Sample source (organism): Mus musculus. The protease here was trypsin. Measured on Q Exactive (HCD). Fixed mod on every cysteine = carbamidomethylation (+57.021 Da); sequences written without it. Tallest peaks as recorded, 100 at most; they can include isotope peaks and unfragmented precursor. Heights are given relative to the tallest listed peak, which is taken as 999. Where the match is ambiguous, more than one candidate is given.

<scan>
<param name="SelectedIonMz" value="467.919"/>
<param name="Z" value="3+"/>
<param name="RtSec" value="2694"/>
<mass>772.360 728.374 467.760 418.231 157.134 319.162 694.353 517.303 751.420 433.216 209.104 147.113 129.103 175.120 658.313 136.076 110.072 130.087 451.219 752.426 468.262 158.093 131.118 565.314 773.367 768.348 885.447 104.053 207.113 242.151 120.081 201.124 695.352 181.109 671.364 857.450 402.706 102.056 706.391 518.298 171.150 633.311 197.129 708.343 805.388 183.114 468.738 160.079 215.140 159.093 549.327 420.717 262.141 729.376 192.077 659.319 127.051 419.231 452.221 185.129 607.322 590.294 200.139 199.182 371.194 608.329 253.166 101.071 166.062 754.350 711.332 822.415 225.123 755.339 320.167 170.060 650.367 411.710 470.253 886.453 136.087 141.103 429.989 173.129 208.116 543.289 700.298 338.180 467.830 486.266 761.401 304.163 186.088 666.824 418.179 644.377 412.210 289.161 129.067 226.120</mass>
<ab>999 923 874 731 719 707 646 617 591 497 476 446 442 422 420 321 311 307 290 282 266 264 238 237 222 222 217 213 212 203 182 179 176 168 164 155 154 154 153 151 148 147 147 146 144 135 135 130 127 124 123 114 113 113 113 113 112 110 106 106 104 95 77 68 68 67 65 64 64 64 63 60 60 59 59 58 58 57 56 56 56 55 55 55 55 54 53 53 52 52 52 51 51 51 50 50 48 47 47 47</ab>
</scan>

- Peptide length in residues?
  Residue count: 13.

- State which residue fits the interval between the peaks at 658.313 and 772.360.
  Taking the difference yields 114.047, in agreement with asparagine (N), residue mass 114.043.

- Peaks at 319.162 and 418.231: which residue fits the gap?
  For a gap of 99.069, the match is valine (V), with residue mass 99.068.

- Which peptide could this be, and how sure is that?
  LRSEGDNIVVGDK (confident)

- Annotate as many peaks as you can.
  102.056 (immonium E), 129.103 (y1-18), 130.087 (y1-17), 147.113 (y1), 253.166 (b2-17), 262.141 (y2), 319.162 (y3), 320.167 (y3 isotope), 371.194 (internal VVGD), 418.231 (y4), 419.231 (y4 isotope), 486.266 (b4), 517.303 (y5), 543.289 (b5), 658.313 (b6), 659.319 (b6 isotope), 754.350 (b7-18), 755.339 (b7-17), 772.360 (b7), 773.367 (b7 isotope), 857.450 (a8), 885.447 (b8), 886.453 (b8 isotope)

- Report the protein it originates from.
  Inositol 1,4,5-trisphosphate-gated calcium channel ITPR2 (Itpr2, Q9Z329), residues 169 to 181.

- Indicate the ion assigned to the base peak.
  m/z 772.360 = b7; the first 7 residues (LRSEGDN), charge 1+.

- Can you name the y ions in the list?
  y1, y2, y3, y4 and y5.

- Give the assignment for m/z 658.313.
  m/z: 658.313 | Ion: b6 | Description: the first 6 residues (LRSEGD), charge 1+